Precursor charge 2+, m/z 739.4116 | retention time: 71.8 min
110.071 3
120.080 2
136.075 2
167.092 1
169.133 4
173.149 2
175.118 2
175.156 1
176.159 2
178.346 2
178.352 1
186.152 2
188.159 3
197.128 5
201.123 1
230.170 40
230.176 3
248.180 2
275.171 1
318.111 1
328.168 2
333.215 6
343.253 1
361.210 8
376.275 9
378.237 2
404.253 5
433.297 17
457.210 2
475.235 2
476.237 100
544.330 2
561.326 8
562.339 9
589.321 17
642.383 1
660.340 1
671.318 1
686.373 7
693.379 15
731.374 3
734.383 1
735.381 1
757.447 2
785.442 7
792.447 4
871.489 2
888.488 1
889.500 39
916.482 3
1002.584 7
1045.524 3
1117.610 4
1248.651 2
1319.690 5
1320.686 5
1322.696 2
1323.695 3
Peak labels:
  476.237 b2
  230.170 cleaved tag
  889.500 y6
  589.321 b3
  433.297 y2
  693.379 y4
  376.275 y1
  562.339 y3
  361.210 b1
  561.326 a3
  1002.584 y7
  785.442 b5
  686.373 b4
  333.215 a1
  197.128 internal-PV
  792.447 y5
  169.133 internal-PV-CO
  1117.610 y8
  1045.524 b7
  916.482 b6
  757.447 a5
  328.168 internal-PVM
  457.210 internal-PVME
  871.489 y6-H2O
  544.330 y3-H2O
  318.111 internal-MEG
  888.488 a6
Sequence: (tmt)-MDIPVMEGK(tmt)
Estimated confidence: 99%
Precursor mass error: +0.0 ppm; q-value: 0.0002; Taxon: Homo sapiens; Observed mass: 1476.809 Da; Order not fixed by the main ion series: none

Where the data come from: The study covers Homo sapiens and Mus musculus. The study profiles proteome, phosphoproteome and enriched kinome of estrogen receptor-positive breast cancer patient-derived xenograft tumors, including ESR1 fusion-driven models, to find kinase reprogramming that could be targeted. Tumors were compared in multiplexed TMT experiments with deep fractionation and by targeted kinobead assays. Experimental condition: material: patient-derived xenograft tumor; clinical group: ER-positive breast cancer; fraction: 04. The digest was prepared with trypsin. Acquired on LTQ Orbitrap with HCD.